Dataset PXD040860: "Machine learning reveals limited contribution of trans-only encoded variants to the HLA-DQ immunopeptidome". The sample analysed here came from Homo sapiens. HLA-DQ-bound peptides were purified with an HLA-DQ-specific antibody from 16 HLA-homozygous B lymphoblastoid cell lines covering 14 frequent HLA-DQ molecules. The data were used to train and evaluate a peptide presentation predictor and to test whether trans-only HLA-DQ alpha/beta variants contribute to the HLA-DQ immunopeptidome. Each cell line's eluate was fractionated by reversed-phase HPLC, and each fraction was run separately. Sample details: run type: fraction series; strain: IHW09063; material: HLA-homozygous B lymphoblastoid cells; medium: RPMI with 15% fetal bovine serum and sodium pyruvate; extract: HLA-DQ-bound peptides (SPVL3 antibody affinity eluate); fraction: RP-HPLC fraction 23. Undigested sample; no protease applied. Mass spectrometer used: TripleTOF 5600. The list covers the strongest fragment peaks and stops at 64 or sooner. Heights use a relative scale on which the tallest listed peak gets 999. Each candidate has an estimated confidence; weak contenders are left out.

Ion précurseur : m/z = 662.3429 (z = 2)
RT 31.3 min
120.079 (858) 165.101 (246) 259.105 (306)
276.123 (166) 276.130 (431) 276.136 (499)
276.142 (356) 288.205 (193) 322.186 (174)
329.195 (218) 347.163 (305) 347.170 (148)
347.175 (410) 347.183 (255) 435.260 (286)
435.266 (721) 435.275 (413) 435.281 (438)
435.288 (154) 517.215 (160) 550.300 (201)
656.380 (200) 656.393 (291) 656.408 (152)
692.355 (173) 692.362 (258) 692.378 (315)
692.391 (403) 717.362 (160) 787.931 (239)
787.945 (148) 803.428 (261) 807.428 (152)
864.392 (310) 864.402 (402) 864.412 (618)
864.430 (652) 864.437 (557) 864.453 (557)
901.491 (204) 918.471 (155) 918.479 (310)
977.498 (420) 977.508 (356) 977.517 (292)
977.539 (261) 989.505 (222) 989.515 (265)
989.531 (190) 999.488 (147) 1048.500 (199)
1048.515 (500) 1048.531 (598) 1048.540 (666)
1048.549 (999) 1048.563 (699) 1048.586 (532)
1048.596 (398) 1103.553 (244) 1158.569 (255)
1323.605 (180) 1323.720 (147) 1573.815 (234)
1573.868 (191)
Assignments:
- 322.19: y2
- 435.28: y3
- 550.30: y4
- 692.38: y6
- 807.43: y7
- 864.43: y8
- 977.51: y9
- 1048.54: y10
- 276.14: b2
- 347.17: b3
- 1158.57: b11
- 259.11: b2-NH3
- 120.08: imm F
Likeliest peptide: FQALGDAADIRF, near certain, 99%
Modified residues: none; Elemental formula: C60H90N16O18; Precursor error: +7.1 ppm; Backbone bonds with an ion: 9 of 11; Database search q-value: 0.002; Organism: Homo sapiens; Precursor neutral mass: 1322.671 Da; Order taken from the database: F1-Q2